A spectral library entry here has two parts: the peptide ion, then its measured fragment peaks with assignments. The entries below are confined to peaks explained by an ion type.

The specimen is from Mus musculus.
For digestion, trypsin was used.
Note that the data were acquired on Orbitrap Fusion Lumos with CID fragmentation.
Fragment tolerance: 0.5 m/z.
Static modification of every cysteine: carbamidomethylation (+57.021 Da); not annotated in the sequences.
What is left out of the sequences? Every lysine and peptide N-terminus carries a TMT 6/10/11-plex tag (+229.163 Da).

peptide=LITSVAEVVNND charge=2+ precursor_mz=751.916
-----
1042.6  100 <b8>
1141.8  99 <b9>
943.4  38 <b7>
362.1  27 <y3>
461.2  26 <y4>
814.4  19 <b6>
444.1  18 <y4-NH3>
1255.7  14 <b10>
689.3  12 <y6>
345.1  12 <y3-NH3>
543.2  11 <y5-NH3>
560.3  11 <y5>
439.3  10 <b2-NH3>
557.2  8 <b3>
456.4  6 <b2>
1047.4  5 <y10>
671.4  5 <y6-H2O>
944.4  4 <b7 M+1>
248.2  4 <y2>
760.4  4 <y7>
462.2  3 <y4 M+1>
-----
Certainty: secure